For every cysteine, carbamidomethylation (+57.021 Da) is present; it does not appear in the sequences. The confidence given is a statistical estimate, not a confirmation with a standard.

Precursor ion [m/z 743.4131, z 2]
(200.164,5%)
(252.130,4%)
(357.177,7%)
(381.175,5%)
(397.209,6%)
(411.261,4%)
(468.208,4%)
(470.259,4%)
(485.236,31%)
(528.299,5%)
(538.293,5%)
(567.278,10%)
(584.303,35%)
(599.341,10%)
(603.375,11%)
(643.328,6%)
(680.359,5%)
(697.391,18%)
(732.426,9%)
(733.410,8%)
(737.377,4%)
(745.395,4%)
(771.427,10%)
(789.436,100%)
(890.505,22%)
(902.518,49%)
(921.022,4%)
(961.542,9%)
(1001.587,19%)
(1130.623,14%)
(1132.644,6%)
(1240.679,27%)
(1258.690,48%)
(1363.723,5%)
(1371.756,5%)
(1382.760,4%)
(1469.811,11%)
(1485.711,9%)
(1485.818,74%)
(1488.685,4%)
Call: NLQEVLGEEK[hydroxyisobutyryl]LK, probability 60%; or NLQEVLGEEKLK[hydroxyisobutyryl], probability 30%
Localization is not certain.
Protein: Tyrosine--tRNA ligase, cytoplasmic (Yars1, Q91WQ3) | Protein positions: 17-28 | Neutral mass: 1484.812 Da
Assigned peaks (top candidate):
| m/z | ion |
|---|---|
| 357.18 | internal-QEV |
| 468.21 | b4-NH3 |
| 470.26 | internal-LQEV |
| 485.24 | b4 |
| 567.28 | b5-NH3 |
| 584.30 | b5 |
| 603.38 | y4 |
| 680.36 | b6-NH3 |
| 697.39 | b6 |
| 732.43 | y5 |
| 737.38 | b7-NH3 |
| 771.43 | y6-H2O |
| 789.44 | y6 |
| 902.52 | y7 |
| 1001.59 | y8 |
| 1130.62 | y9 |
| 1240.68 | y10-H2O |
| 1258.69 | y10 |
| 1371.76 | y11 |
| 1485.82 | parent |

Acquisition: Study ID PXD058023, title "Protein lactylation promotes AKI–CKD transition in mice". Species of origin: Mus musculus. Recorded for this sample: material: kidney. Enzymatic digestion was performed using trypsin. Run on timsTOF Pro. The peak lists were processed by MaxQuant, which moves fragments of known charge to their 1+ m/z.